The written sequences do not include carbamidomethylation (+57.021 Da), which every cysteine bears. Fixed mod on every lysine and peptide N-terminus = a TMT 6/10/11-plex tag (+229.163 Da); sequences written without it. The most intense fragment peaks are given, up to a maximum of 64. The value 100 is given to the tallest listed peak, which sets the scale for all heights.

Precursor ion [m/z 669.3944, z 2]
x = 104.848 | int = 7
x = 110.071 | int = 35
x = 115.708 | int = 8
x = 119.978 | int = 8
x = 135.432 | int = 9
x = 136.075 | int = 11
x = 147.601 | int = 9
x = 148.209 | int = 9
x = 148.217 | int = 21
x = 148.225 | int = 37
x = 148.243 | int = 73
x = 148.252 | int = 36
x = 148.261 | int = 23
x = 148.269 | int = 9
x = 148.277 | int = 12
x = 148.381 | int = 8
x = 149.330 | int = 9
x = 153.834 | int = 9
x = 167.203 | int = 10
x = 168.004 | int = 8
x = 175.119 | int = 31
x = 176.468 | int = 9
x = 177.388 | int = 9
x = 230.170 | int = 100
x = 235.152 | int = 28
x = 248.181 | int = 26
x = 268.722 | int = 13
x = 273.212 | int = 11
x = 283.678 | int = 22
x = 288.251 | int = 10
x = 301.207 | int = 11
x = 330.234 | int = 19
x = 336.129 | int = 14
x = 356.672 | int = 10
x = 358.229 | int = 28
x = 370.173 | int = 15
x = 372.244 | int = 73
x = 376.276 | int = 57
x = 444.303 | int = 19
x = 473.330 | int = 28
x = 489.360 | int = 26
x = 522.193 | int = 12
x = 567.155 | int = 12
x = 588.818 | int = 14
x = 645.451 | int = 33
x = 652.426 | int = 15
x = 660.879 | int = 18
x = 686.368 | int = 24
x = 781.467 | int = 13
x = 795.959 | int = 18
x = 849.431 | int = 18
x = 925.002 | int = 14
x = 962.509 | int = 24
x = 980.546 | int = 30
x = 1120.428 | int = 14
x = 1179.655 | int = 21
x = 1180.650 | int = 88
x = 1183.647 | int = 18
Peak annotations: 136.075 -> Imm-Y, 230.170 -> intact tag, 330.234 -> a1, 358.229 -> b1, 376.276 -> y1, 489.360 -> y2, 652.426 -> y3, 660.879 -> prec-NH3++, 686.368 -> b4, 781.467 -> y4, 849.431 -> b5, 962.509 -> b6
Leading candidate: QAQEYLK [0.95]
PTMs: only the fixed ones; Chemical formula: C55[13C]8H102N12[15N]2O17; Precursor error: -1.0 ppm; Intensity explained: 27%; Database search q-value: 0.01; Protein's organism: Felis catus; Measured neutral mass: 1336.774 Da; Residues the ladder does not order: A2-Q3

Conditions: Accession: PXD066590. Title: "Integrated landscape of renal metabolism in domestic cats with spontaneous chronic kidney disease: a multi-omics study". Organism: Felis catus. The sample: material: kidney medulla. Digestion: trypsin. Data were collected on Orbitrap Fusion Lumos.